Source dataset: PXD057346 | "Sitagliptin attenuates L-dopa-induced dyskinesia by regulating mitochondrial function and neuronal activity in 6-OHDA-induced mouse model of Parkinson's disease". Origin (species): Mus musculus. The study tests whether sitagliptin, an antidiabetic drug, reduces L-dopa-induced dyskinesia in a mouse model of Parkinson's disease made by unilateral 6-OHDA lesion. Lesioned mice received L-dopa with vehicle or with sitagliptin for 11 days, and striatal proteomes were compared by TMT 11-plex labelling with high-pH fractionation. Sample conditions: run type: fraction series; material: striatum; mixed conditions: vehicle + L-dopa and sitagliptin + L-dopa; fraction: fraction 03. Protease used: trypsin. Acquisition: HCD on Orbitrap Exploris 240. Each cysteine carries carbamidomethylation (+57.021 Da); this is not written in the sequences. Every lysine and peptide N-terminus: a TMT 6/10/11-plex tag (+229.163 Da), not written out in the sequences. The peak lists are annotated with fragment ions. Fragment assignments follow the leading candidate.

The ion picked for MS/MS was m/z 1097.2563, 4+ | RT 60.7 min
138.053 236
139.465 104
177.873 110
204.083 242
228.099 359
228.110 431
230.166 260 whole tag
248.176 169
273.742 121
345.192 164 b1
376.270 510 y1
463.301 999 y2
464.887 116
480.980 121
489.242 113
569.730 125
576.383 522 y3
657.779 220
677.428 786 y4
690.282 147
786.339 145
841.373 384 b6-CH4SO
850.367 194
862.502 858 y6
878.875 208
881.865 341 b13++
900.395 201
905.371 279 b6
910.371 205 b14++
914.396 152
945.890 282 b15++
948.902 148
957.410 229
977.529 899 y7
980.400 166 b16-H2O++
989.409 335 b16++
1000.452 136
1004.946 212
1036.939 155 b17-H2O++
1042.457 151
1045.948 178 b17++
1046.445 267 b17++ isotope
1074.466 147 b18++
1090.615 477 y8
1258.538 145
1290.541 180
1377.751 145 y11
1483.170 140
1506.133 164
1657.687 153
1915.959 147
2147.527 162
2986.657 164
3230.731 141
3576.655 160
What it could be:
1) DSNM[Oxidation]PDSRDDQQQGASLGTSQDNSQTSSLIDGQTLSK (fairly high)
PTMs: oxidation on M4 | Chemical formula: C169[13C]8H291N51[15N]2O74S | Calculated monoisotopic mass: 4385.0567 Da | Mass error: -13.8 ppm | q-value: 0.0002 | Taxon: Mus musculus | Precursor neutral mass: 4384.996 Da | Order not shown by the fragments: S2-D6, S7-Q13, T19-T26, S27-L29, G32-Q33